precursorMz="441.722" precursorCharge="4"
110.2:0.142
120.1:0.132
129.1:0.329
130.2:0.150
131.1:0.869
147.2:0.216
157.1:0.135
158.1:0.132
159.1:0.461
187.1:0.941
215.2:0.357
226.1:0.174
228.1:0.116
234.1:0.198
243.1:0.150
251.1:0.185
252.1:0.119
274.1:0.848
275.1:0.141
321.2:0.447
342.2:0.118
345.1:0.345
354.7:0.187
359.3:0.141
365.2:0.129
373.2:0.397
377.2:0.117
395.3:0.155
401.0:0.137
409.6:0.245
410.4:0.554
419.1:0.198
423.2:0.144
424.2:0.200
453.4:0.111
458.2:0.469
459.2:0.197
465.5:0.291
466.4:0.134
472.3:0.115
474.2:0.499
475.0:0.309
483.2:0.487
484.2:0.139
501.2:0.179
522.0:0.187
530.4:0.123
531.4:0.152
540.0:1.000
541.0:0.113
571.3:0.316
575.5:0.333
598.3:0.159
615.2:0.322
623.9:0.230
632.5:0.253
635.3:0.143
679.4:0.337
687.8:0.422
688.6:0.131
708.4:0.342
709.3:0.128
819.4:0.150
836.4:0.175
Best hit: SADVQNALEQHLHSSK
Estimated confidence: 0.99
PTMs: none; Chemical formula: C73H118N24O27; Calculated monoisotopic mass: 1762.8598 Da; Intensity explained: 49%; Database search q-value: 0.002; Cleavage: one end was not made by the enzyme
Peak identities:
110.2,immonium H
129.1,y1-H2O
131.1,a2
147.2,y1
159.1,b2
234.1,y2
274.1,b3
321.2,y3
373.2,b4
458.2,y4
459.2,y4 iso1
483.2,y8++ or b5-H2O
501.2,b5
540.0,y9++
571.3,y5
575.5,y10++
598.3,b6-NH3
615.2,b6
632.5,y11++
708.4,y6
709.3,y6 iso1
819.4,y7-NH3
836.4,y7

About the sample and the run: The digesting enzyme was trypsin. Fragmentation type: HCD. Fragments were measured at unit resolution, so match them within 0.5 m/z.